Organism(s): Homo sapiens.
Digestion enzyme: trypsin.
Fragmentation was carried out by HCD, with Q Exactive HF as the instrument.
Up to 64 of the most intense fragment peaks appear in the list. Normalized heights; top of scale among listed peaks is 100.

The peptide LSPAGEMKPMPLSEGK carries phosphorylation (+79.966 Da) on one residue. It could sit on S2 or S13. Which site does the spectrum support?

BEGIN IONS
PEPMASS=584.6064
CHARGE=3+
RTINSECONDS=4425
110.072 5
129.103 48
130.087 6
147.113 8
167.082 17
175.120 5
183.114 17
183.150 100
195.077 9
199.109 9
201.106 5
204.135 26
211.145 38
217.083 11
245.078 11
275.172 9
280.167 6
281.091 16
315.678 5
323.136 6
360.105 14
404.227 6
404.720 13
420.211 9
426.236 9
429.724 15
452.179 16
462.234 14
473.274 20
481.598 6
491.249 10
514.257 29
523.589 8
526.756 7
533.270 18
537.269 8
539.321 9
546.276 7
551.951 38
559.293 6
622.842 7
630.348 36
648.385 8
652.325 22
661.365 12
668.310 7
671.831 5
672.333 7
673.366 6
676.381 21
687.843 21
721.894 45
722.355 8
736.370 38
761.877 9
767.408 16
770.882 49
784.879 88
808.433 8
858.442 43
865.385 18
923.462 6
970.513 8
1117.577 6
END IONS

Take y6 at 630.348, y14++ at 736.370 and y8 at 858.442: this evidence fits S2 and not S13. The site of modification is S2; the peptide is LS[Phospho]PAGEMKPMPLSEGK.

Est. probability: 0.90
Fragment ions:
mz,ion
147.11,y1
204.14,y2
420.21,y4
630.35,y6
315.68,y6++
858.44,y8
429.72,y8++
1117.58,y10
559.29,y10++
652.33,y12++
687.84,y13++
736.37,y14++
491.25,y14+++
281.09,b2
129.10,y1-H2O
130.09,y1-NH3
770.88,y15-H3PO4++
183.11,b2-H3PO4
280.17,b3-H3PO4
537.27,b6-H3PO4
668.31,b7-H3PO4
551.95,precursor-H3PO4+++